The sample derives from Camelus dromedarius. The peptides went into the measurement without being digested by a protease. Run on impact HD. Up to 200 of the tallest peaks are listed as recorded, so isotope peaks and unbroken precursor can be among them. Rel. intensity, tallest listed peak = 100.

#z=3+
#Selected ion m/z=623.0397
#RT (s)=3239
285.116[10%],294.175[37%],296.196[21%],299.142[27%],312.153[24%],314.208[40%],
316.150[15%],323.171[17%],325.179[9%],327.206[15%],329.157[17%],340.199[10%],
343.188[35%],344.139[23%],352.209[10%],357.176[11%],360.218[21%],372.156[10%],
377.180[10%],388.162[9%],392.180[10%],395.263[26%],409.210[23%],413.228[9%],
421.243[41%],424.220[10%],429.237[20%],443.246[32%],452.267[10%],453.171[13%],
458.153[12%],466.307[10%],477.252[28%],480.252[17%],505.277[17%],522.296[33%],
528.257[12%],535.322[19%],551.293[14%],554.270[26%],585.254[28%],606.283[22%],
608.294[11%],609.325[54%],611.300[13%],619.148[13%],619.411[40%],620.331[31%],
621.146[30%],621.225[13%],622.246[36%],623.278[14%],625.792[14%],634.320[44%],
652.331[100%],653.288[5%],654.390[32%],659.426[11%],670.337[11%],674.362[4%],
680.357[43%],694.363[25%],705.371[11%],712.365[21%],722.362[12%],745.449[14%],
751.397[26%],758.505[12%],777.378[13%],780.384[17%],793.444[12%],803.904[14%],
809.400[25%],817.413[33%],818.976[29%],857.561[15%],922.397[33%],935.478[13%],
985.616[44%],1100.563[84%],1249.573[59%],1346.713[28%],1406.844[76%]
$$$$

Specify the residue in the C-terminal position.
Leucine or isoleucine, i.e. L/I.

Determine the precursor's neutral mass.
That works out to 1866.097 Da: (m/z − 1.00728) × 3.

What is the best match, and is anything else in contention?
AFLKKAVVQPPQVTEVL [very high, 99%]

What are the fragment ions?
360.218 y3, 443.246 y4-H2O, 654.390 b12^2+, 659.426 b6, 745.449 b14-H2O^2+, 758.505 b7, 818.976 b15^2+, 857.561 b8, 985.616 b9, 1406.844 b13

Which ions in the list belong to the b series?
b6, b7, b8, b9, b12, b13 and b15.

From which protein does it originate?
MAP7 domain-containing protein 1 (Cadr_000013642, A0A5N4DBQ4), residues 461 to 477.